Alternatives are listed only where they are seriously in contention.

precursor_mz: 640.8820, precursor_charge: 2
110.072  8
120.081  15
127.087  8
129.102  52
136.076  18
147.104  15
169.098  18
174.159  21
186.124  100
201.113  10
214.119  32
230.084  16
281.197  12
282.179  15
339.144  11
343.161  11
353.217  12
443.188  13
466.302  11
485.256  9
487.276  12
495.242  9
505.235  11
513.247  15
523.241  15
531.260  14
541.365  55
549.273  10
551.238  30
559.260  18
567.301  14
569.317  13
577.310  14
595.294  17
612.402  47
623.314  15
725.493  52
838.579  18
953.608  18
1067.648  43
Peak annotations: 541.365 y5, 612.402 y6, 725.493 y7, 838.579 y8, 953.608 y9, 1067.648 y10, 214.119 b2, 443.188 b4, 129.102 y1-H2O, 186.124 a2, 169.098 int(AP), 282.179 int(IAP), 343.161 int(NDI), 353.217 int(IAPA)
Possible peptides:
1. NVNDIIAPALIK: 99%
Bonds covered: 6 of 11; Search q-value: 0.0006; Precursor neutral mass: 1279.749 Da; Termini: one end was not made by the enzyme; Order not shown by the fragments: N1-V2, P8-K12

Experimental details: Enzyme used for proteolysis: trypsin.